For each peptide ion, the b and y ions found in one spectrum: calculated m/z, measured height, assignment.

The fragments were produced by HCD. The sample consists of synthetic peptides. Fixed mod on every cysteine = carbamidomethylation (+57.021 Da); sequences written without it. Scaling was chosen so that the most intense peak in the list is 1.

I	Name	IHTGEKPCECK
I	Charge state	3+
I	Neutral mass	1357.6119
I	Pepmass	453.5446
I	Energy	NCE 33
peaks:
147.113/0.17 "y1";251.150/0.85 "b2";307.143/0.40 "y2";347.138/0.33 "y5(2+)"
352.198/0.06 "b3";411.186/0.12 "y6(2+)";436.186/0.10 "y3";504.218/0.26 "y8(2+)"
554.742/0.80 "y9(2+)";596.217/0.18 "y4";606.760/0.04 "b10(2+)";623.271/0.10 "y10(2+)"
693.269/1.00 "y5";821.364/0.13 "y6";950.407/0.05 "y7";1007.428/0.04 "y8"
1108.476/0.05 "y9"

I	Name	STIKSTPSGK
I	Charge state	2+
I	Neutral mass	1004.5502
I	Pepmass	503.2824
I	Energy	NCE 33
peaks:
147.113/0.30 "y1";189.087/0.34 "b2";204.134/0.25 "y2";291.166/0.11 "y3"
352.701/0.14 "y7(2+)";388.219/0.63 "y4";409.243/0.21 "y8(2+)";430.266/0.05 "b4"
459.766/0.12 "y9(2+)";489.267/0.16 "y5";517.298/0.07 "b5";576.299/0.88 "y6"
618.346/0.13 "b6";704.394/1.00 "y7";802.430/0.03 "b8";817.478/0.43 "y8"
859.452/0.04 "b9"

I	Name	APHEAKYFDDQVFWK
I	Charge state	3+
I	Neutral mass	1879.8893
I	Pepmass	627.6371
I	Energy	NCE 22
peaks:
147.113/0.20 "y1";169.097/0.20 "b2";333.192/0.20 "y2";723.856/0.20 "y11(2+)"
774.859/0.20 "b13(2+)";788.378/0.40 "y12(2+)";856.907/1.00 "y13(2+)";937.441/0.40 "y7"

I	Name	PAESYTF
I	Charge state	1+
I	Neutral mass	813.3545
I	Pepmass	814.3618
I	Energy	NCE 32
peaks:
166.086/0.04 "y1";169.097/0.65 "b2";267.134/0.20 "y2";298.140/1.00 "b3"
385.172/0.58 "b4";548.235/0.15 "b5";649.283/0.08 "b6"

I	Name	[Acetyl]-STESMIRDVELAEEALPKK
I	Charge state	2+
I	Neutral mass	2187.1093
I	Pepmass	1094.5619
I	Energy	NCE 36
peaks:
147.113/0.12 "y1";231.098/0.02 "b2";275.208/0.17 "y2";360.140/0.04 "b3"
372.261/1.00 "y3";447.172/0.08 "b4";485.345/0.11 "y4";531.250/0.08 "b9(2+)"
556.382/0.06 "y5";578.213/0.04 "b5";595.772/0.13 "b10(2+)";652.314/0.09 "b11(2+)"
685.424/0.03 "y6";687.832/0.07 "b12(2+)";691.297/0.05 "b6";814.467/0.02 "y7"
847.398/0.05 "b7";885.504/0.02 "y8";914.995/0.01 "y16(2+)";962.425/0.09 "b8"
998.588/0.01 "y9";1061.493/0.08 "b9";1190.536/0.31 "b10";1226.699/0.01 "y11"
1303.620/0.11 "b11";1341.726/0.01 "y12";1374.657/0.09 "b12";1503.700/0.09 "b13"
1632.742/0.09 "b14";1703.779/0.11 "b15";1816.863/0.12 "b16"